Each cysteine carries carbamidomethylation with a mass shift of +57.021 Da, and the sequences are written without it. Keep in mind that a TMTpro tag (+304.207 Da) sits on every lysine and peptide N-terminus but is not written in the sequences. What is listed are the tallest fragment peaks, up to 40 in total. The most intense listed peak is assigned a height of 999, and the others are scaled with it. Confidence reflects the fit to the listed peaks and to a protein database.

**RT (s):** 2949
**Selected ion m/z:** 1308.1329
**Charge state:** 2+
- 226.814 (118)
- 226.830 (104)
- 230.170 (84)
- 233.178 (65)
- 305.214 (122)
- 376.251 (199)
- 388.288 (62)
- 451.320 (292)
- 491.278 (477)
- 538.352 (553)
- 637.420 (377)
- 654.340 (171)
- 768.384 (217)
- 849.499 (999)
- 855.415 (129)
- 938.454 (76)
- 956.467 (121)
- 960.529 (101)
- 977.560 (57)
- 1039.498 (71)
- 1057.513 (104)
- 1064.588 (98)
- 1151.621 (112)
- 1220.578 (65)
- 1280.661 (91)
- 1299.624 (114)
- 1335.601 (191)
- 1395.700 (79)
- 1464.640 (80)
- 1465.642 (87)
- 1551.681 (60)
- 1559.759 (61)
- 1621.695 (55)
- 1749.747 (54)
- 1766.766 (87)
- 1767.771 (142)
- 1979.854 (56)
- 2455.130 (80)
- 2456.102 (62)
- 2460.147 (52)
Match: ADYNSTTYDESSQPDVSK
Reliability: secure, 99%
Runners-up: none in contention
Theoretical neutral mass: 2614.2532 Da
Mass error: -0.7 ppm
Explained intensity: 88%
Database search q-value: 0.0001
Organism: Bdellovibrio bacteriovorus
Peak annotations: y1 at 451.320; y2 at 538.352; y3 at 637.420; y5 at 849.499; y6 at 977.560; y7 at 1064.588; y8 at 1151.621; y9 at 1280.661; y10 at 1395.700; b1 at 376.251; b2 at 491.278; b3 at 654.340; b4 at 768.384; b5 at 855.415; b6 at 956.467; b7 at 1057.513; b8 at 1220.578; b9 at 1335.601; b10 at 1464.640; b11 at 1551.681; b13 at 1766.766; y6-NH3 at 960.529; b6-H2O at 938.454; b7-H2O at 1039.498; b12-NH3 at 1621.695; b13-NH3 at 1749.747; parent-NH3^2 at 1299.624; cleaved tag at 305.214; b10 isotope at 1465.642; b13 isotope at 1767.771

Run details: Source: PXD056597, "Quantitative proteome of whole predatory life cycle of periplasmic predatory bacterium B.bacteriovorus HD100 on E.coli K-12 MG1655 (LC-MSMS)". Taxonomy: Bdellovibrio bacteriovorus HD100. Experimental condition: strain: HD100 and K-12 MG1655; material: cell pellet; genotype: wild type; medium: Ca/HEPES buffer. Protein cleavage by trypsin. Mass spectrometer used: Orbitrap Fusion Lumos.